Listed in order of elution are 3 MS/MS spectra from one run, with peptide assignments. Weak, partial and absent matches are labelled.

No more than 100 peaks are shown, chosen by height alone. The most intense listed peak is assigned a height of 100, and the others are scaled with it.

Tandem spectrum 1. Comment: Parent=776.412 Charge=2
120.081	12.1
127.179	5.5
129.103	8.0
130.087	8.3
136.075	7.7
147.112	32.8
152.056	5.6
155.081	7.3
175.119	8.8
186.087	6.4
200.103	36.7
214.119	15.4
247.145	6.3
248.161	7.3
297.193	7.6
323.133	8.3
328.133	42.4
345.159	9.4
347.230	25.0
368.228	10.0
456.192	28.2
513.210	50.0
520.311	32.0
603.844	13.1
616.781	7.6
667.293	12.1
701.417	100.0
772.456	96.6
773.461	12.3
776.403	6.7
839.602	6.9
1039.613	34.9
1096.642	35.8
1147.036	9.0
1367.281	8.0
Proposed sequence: C(pyrocam)LAQGPGLAPTGVVTK
Certainty: 70%
Fragment ions: 129.10 [y_1-H2O] | 130.09 [y_1-NH3] | 147.11 [y_1] | 155.08 [internal-GP] | 186.09 [internal-QG] | 200.10 [internal-AQ] | 248.16 [y_2] | 328.13 [b_3] | 347.23 [y_3] | 456.19 [b_4] | 513.21 [b_5] | 520.31 [y_11++] | 603.84 [y_13-H2O++] | 667.29 [b_7] | 701.42 [y_7] | 772.46 [y_8] | 773.46 [y_8 isotope] | 1039.61 [y_11] | 1096.64 [y_12]

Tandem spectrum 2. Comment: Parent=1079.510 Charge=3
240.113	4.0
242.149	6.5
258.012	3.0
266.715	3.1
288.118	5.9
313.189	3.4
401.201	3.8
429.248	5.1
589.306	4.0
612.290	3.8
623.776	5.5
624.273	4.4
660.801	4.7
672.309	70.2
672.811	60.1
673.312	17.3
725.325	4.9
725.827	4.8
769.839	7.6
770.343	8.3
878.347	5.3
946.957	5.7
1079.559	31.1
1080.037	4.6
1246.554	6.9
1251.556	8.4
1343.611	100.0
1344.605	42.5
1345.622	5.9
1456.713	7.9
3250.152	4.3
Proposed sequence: LANNGYTM(ox)QEISEALQLPPSLANEWC(cam)NR with an M+1 precursor
Certainty: 60%
Fragment ions: 242.15 [internal-LQ] | 288.12 [internal-SEA] | 401.20 [internal-ISEA] | 612.29 [internal-PSLANE] | 623.78 [y_10++] | 624.27 [y_10++ isotope] | 672.31 [y_11++] | 672.81 [y_11++ isotope] | 673.31 [y_11++ 2nd isotope] | 878.35 [y_6] | 1246.55 [y_10] | 1251.56 [b_11] | 1343.61 [y_11] | 1344.61 [y_11 isotope] | 1456.71 [y_12]

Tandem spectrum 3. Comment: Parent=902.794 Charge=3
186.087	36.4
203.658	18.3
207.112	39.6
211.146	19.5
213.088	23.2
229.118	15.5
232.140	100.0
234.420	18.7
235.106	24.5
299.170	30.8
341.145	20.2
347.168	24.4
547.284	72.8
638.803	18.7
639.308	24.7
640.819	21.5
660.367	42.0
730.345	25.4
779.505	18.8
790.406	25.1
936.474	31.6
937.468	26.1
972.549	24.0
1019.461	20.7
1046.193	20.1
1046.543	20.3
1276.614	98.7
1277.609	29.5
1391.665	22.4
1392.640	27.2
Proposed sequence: SFVDLDLLLGQIDPDQFELTVDGR with an M+1 precursor
Certainty: 90%
Fragment ions: 186.09 [internal-GQ] | 207.11 [a_2] | 213.09 [internal-DP] | 229.12 [internal-DL] | 232.14 [y_2] | 235.11 [b_2] | 299.17 [internal-LGQ] | 341.15 [internal-PDQ] | 347.17 [y_3] | 547.28 [y_5] | 638.80 [y_11++] | 639.31 [y_11++ isotope] | 660.37 [y_6] | 730.35 [internal-PDQFEL] | 790.41 [b_7] | 936.47 [y_8] | 1046.54 [y_9-H2O] | 1276.61 [y_11] | 1277.61 [y_11 isotope] | 1391.67 [y_12]

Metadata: The material is from Trichoplax sp. H2. Conditions of this sample: material: whole animals. Enzyme: trypsin. MS2 spectra: HCD, acquired on Q Exactive.